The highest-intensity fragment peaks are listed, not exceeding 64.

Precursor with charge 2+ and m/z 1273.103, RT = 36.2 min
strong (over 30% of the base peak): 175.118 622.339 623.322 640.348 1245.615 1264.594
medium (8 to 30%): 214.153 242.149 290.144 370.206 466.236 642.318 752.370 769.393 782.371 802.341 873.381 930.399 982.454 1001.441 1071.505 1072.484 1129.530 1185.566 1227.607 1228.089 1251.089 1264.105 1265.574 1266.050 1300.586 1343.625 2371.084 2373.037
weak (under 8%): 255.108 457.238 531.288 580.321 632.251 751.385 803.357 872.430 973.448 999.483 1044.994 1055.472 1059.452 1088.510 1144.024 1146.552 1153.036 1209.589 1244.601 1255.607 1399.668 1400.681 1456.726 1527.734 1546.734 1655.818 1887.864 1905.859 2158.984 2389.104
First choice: (cam)-ALQSGQC(cam)AGAALDVFTEEPPRDR
Conf.: 0.70
Lower-ranked matches: something unlisted [0.30]
Marked peaks: {"175.118": "y(1)", "214.153": "a(2)", "242.149": "b(2)", "290.144": "y(2)", "370.206": "b(3)", "457.238": "b(4)", "466.236": "PPRD internal", "622.339": "y(5)-H2O", "623.322": "y(5)-NH3", "640.348": "y(5)", "642.318": "b(6)", "751.385": "y(6)-H2O", "752.370": "y(6)-NH3", "769.393": "y(6)", "802.341": "b(7)", "872.430": "y(16)²⁺", "873.381": "b(8)", "930.399": "b(9)", "973.448": "a(10)", "982.454": "y(8)-NH3", "999.483": "y(8)", "1001.441": "b(10)", "1044.994": "y(19)²⁺", "1072.484": "b(11)", "1088.510": "y(20)²⁺", "1129.530": "y(9)-NH3", "1144.024": "y(21)-NH3²⁺", "1146.552": "y(9)", "1185.566": "b(12)", "1227.607": "y(10)-H2O", "1245.615": "y(10)", "1264.105": "precursor-H2O²⁺", "1264.594": "precursor-NH3²⁺", "1300.586": "b(13)", "1343.625": "y(11)-NH3", "1399.668": "b(14)", "1400.681": "b(14) iso1", "1527.734": "y(13)-NH3", "1546.734": "b(15)", "1887.864": "b(18)-H2O", "1905.859": "b(18)", "2158.984": "y(20)-NH3", "2371.084": "b(22)"}

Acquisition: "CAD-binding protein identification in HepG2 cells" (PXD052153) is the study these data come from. This one is from Homo sapiens. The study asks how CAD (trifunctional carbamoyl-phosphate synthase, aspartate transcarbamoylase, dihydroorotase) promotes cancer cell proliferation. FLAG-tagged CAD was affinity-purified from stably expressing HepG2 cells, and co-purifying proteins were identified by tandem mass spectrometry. Experimental condition: strain: HepG2; material: cell lysate; genotype: stable expression of FLAG-tagged CAD; treatment: pull-down with bait FLAG-CAD; extract: anti-FLAG M2 affinity purification, on-bead tryptic digest. The proteins were cleaved with trypsin. Instrument used: Q Exactive. Fragmentation used: HCD.